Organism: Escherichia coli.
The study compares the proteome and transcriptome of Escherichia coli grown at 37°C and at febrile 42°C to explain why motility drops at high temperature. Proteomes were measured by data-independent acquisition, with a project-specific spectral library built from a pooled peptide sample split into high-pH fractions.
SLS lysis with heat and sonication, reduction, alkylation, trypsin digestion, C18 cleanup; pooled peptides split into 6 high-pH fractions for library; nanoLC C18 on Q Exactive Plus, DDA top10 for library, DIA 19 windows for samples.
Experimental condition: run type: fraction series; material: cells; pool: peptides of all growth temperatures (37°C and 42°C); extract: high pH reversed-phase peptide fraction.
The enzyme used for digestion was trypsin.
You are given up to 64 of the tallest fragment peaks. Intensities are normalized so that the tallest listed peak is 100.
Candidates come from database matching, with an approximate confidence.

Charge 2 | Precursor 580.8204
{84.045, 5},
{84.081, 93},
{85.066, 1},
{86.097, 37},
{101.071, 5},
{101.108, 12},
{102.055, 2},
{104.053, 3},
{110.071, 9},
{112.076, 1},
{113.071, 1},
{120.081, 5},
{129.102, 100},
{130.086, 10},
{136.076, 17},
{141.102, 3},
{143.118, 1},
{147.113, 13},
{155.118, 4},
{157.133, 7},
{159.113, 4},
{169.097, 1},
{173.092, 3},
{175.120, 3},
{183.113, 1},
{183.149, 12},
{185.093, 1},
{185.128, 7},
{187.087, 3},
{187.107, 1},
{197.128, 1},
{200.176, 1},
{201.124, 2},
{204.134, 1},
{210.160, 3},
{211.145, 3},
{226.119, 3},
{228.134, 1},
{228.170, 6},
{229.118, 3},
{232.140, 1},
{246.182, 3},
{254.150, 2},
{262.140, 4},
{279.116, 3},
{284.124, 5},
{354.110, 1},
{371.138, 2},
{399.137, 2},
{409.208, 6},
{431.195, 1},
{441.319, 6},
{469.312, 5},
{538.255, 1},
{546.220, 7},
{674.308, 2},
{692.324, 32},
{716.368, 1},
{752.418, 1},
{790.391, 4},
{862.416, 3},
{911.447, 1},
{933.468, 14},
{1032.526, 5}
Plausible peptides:
* KVAGIPGEFDK (99%)
Matched intensity: 75%; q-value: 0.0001; Protein match: Erythronate-4-phosphate dehydrogenase (pdxB, Q8XCR0); Protein's organism: Escherichia coli; Stretches of unproven order: A3-I5, P6-G7
Explained peaks: 84.045 -> immonium E-H2O; 84.081 -> immonium K-NH3; 86.097 -> immonium L/I; 101.108 -> a1; 102.055 -> immonium E; 120.081 -> immonium F; 129.102 -> y1-H2O; 130.086 -> y1-NH3; 147.113 -> y1; 200.176 -> a2; 210.160 -> b2-H2O; 211.145 -> b2-NH3; 228.134 -> internal VAG; 228.170 -> b2; 262.140 -> y2; 284.124 -> internal PGE; 409.208 -> y3; 431.195 -> internal PGEF; 441.319 -> a5; 469.312 -> b5; 538.255 -> y4; 546.220 -> internal PGEFD; 674.308 -> y6-H2O; 692.324 -> y6; 933.468 -> y9; 1032.526 -> y10